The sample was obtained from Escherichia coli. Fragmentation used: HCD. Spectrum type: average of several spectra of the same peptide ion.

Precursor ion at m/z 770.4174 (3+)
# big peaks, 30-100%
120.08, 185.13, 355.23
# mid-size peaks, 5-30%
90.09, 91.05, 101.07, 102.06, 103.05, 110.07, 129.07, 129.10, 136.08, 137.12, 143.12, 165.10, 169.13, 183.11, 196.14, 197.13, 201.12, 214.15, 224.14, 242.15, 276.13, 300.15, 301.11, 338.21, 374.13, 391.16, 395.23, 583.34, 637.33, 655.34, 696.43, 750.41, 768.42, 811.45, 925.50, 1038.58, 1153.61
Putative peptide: QIIGADGLIFQDLNDLIDAVR(+10.01)
Conf.: high
Matched intensity: 72% | Species: Escherichia coli | Stretches of unproven order: Q1-I2, G4-G7, I9-Q11, I17-V20
Fragment ions:
* 101.07 = a1
* 120.08 = Imm-F
* 129.07 = int(GA)
* 185.13 = y1
* 214.15 = a2
* 224.14 = b2-H2O
* 242.15 = b2
* 276.13 = int(FQ)
* 300.15 = int(IDA)
* 301.11 = int(GADG)
* 338.21 = b3-NH3
* 355.23 = b3
* 391.16 = int(FQD)
* 395.23 = b4-NH3
* 583.34 = y5
* 637.33 = b7-H2O
* 655.34 = b7
* 696.43 = y6
* 750.41 = b8-H2O
* 768.42 = b8
* 811.45 = y7
* 925.50 = y8
* 1038.58 = y9
* 1153.61 = y10